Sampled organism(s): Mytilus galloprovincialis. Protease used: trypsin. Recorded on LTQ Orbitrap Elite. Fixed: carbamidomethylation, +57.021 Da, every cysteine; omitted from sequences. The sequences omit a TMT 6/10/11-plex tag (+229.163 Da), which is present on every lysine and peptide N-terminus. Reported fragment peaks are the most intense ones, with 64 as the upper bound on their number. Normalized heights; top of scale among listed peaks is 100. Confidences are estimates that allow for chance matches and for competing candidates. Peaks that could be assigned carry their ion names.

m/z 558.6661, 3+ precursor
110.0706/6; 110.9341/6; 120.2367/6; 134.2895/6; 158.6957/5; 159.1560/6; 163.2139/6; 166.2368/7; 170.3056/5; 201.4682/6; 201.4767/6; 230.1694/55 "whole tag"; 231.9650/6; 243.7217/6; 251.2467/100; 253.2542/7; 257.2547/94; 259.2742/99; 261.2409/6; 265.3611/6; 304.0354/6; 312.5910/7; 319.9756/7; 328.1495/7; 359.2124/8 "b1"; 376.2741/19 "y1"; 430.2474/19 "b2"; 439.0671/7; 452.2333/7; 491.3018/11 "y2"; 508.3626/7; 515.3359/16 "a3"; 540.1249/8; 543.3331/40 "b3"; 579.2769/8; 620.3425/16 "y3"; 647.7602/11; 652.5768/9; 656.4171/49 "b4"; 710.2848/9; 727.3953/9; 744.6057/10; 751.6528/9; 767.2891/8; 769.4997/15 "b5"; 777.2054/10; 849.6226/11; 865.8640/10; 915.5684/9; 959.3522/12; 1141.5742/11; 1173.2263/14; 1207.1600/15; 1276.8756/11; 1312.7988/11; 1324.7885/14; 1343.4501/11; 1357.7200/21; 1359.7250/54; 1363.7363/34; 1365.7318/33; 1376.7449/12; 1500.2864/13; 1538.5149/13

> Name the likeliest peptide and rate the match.
EAILLEREDK
Probability: 99%

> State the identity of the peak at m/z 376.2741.
The ion at m/z 376.2741 is y1, corresponding to the last residue (K), charge 1+.

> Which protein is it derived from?
ATP synthase F(0) complex subunit e, mitochondrial (MGAL_10B020123, A0A8B6H2X2), residues 41 to 50.

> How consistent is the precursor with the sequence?
The mass error is 0.0 ppm, as the calculated m/z is 558.6661.

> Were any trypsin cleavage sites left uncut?
The sequence shows 1: after R7.